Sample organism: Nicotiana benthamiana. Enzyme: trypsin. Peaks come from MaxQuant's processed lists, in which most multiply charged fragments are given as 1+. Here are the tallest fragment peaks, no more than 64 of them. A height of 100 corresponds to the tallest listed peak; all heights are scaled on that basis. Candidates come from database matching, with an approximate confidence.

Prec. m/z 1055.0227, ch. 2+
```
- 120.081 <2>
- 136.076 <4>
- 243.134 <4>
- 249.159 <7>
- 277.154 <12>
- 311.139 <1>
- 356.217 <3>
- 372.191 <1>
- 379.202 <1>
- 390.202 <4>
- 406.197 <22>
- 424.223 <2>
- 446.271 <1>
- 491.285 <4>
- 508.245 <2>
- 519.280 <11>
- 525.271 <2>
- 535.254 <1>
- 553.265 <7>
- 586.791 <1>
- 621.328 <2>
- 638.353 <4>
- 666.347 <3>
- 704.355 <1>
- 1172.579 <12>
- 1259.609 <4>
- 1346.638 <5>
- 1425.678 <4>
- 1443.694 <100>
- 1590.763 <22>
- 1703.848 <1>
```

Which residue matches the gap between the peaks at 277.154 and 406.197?
It works out to 129.043, which fits glutamate (E) (residue mass 129.043).

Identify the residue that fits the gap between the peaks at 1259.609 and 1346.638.
The two peaks differ by 87.029; this matches serine (S), residue mass 87.032.

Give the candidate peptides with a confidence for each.
YIELFPSSPEELEEALSR
Match confidence: almost certain
Not ruled out: none

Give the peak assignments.
  120.081 imm. F
  136.076 imm. Y
  243.134 int. IE
  249.159 a2
  277.154 b2
  356.217 int. IEL
  372.191 int. ELF-H2O
  390.202 int. ELF
  406.197 b3
  446.271 y4
  491.285 a4
  519.280 b4
  586.791 y10(2+)
  638.353 a5
  666.347 b5
  704.355 y6
  1172.579 y10
  1259.609 y11
  1346.638 y12
  1425.678 y13-H2O
  1443.694 y13
  1590.763 y14
  1703.848 y15

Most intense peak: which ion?
The m/z 1443.694 peak is y13, meaning the last 13 residues (PSSPEELEEALSR), charge 1+.

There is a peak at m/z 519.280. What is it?
That peak, m/z 519.280, is b4: the first 4 residues (YIEL), charge 1+.